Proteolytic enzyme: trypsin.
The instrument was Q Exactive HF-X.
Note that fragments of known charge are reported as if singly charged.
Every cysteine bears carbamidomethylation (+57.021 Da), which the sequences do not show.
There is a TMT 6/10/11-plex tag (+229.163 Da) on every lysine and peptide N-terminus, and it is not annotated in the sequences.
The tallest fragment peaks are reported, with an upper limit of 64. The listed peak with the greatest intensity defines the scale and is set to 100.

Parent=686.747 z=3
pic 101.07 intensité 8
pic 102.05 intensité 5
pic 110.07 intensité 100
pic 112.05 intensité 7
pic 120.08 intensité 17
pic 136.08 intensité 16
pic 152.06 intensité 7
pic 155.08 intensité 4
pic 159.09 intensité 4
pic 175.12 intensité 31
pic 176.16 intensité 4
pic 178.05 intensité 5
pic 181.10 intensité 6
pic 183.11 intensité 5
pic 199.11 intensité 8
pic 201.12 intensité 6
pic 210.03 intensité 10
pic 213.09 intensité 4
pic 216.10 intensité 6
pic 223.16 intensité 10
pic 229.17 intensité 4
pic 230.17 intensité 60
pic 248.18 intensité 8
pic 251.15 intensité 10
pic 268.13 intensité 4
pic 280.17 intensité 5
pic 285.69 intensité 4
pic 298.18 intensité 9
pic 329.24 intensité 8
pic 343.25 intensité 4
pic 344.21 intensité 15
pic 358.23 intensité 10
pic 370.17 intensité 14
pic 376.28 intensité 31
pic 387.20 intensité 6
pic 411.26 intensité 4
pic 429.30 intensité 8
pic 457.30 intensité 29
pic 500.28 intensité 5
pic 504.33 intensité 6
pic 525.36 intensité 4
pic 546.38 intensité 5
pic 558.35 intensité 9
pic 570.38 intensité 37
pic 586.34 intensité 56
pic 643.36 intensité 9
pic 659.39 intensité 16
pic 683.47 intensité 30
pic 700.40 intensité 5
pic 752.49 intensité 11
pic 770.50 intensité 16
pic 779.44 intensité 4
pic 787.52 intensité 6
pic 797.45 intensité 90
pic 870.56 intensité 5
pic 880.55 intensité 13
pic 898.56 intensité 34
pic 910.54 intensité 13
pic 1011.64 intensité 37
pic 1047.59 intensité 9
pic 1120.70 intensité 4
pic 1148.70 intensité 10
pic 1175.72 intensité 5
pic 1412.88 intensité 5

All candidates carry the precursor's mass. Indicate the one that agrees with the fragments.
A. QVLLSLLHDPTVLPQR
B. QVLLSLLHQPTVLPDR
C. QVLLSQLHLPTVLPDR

C
A count of matched b and y ions gives 6 for A, 10 for B and 15 for C.

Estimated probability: 99%
Annotation: 101.07 Q immonium | 110.07 H immonium | 175.12 y1 | 181.10 int PT-H2O | 183.11 int LS-H2O | 199.11 int PT | 201.12 int LS | 213.09 int PD | 216.10 int SQ | 223.16 int LH-CO | 230.17 intact tag | 251.15 int LH | 280.17 int PTV-H2O | 298.18 int PTV | 358.23 b1 | 370.17 y3-NH3 | 387.20 y3 | 411.26 int LPTV | 429.30 a2 | 457.30 b2 | 500.28 y4 | 570.38 b3 | 683.47 b4 | 700.40 y6 | 752.49 b5-H2O | 770.50 b5 | 779.44 y7-H2O | 797.45 y7 | 870.56 a6 | 880.55 b6-H2O | 898.56 b6 | 910.54 y8 | 1011.64 b7 | 1047.59 y9 | 1120.70 a8 | 1148.70 b8